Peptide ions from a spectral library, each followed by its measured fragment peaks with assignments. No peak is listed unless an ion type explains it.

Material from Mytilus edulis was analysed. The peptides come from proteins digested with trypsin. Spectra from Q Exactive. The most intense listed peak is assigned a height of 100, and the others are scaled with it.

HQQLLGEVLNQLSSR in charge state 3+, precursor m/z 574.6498
158.09 <4.7> y1-NH3+
173.13 <11.4> LS-CO internal
175.12 <21.7> y1+
183.11 <10.0> LS-H2O internal
187.07 <11.5> GE internal
200.14 <11.6> LN-CO internal
201.12 <21.3> LS internal
228.13 <5.9> LN internal
229.12 <13.5> EV internal
243.11 <11.9> NQ internal
245.13 <4.5> y2-NH3+
266.12 <17.9> b2+
300.16 <4.6> LGE internal
311.17 <5.1> QLS-H2O internal
329.18 <4.6> QLS internal
349.18 <30.4> y3+
356.19 <4.8> LNQ internal
376.17 <17.7> b3-H2O+
394.18 <20.5> b3+
462.27 <37.0> y4+
507.27 <39.7> b4+
590.33 <29.1> y5+
620.35 <23.5> b5+
677.37 <28.1> b6+
687.34 <18.9> y6-NH3+
704.37 <100.0> y6+
800.43 <16.0> y7-NH3+
806.42 <76.2> b7+
817.45 <43.4> y7+
877.49 <6.7> a8+
905.48 <37.7> b8+
916.52 <15.8> y8+
1102.59 <5.8> y10+
Match probability: 0.99